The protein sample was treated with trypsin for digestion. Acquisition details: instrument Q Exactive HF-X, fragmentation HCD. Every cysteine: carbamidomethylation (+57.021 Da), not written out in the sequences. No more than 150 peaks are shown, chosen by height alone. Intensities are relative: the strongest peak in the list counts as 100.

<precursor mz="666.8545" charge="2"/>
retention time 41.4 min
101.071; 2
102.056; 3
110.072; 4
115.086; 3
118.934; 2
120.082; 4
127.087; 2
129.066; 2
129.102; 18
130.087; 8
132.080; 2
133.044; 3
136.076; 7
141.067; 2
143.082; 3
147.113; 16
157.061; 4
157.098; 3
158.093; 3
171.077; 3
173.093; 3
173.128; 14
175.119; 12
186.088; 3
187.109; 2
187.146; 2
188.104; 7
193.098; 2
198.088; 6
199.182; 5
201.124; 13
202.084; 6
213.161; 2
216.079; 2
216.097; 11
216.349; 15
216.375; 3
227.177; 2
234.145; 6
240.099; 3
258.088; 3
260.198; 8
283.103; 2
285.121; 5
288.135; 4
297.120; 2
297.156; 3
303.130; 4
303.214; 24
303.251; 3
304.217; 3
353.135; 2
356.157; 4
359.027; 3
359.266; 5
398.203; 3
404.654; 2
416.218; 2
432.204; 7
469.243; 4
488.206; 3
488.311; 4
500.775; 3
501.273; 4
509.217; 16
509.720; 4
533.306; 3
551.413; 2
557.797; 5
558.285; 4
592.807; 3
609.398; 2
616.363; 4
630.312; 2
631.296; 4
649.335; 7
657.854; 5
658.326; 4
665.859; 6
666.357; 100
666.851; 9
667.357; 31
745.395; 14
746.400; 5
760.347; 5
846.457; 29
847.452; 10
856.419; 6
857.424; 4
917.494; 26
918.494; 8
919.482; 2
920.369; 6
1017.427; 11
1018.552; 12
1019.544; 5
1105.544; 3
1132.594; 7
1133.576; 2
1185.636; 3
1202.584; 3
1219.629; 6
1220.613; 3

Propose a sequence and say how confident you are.
LSNTATEQEVLK (prob. 0.99)

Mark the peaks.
{"846.46": "y7", "917.49": "y8", "129.10": "y1-H2O", "147.11": "y1", "173.13": "a2", "745.40": "y6", "201.12": "b2", "1018.55": "y9", "666.85": "prec^2+", "918.49": "y8 M+1", "260.20": "y2", "130.09": "y1-NH3", "1132.59": "y10", "1219.63": "y11", "746.40": "y6 M+1", "557.80": "y10-H2O^2+", "285.12": "internal SNT-H2O", "359.27": "y3", "657.85": "prec-H2O^2+", "303.13": "internal SNT", "469.24": "b5-H2O", "616.36": "y5", "558.29": "y10-NH3^2+", "488.31": "y4", "501.27": "y9-H2O^2+ M+1", "500.78": "y9-H2O^2+", "1202.58": "y11-NH3", "398.20": "b4-H2O", "102.06": "Imm-E", "297.16": "b3-H2O", "416.22": "b4", "101.07": "Imm-Q"}

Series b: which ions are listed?
b2 and b4.

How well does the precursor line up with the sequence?
Taking 666.8539 as the calculated m/z, the error equals +0.9 ppm.

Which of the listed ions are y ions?
y1, y2, y3, y4, y5, y6, y7, y8, y9, y10 and y11.